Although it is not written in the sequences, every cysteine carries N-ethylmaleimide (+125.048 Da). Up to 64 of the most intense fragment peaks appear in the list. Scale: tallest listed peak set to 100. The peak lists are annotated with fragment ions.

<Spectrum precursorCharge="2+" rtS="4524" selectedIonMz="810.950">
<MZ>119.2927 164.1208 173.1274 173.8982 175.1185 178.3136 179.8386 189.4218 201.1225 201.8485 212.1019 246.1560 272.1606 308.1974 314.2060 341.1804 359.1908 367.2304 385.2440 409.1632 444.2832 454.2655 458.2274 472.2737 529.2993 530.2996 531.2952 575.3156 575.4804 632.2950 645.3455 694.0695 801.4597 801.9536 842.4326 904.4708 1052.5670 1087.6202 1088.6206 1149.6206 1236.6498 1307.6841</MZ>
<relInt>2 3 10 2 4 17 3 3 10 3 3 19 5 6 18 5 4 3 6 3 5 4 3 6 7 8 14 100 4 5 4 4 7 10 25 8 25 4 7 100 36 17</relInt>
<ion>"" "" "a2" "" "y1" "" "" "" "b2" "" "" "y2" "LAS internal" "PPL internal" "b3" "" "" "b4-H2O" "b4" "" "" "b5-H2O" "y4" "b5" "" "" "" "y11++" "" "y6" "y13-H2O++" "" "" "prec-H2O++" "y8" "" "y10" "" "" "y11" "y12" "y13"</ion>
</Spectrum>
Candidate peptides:
  SLLASPPLPLSSPDAR - 99%
PTMs: none
Theoretical neutral mass: 1619.8883 Da
Matched intensity: 78%
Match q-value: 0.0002
Precursor neutral mass: 1619.885 Da

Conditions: The study's record names Yarrowia lipolytica and Rhodotorula toruloides. The sample: strain: IFO0880; material: cells; method: label-free data-dependent acquisition, Orbitrap Fusion Lumos. Enzyme used for proteolysis: trypsin. The spectra were recorded with HCD fragmentation.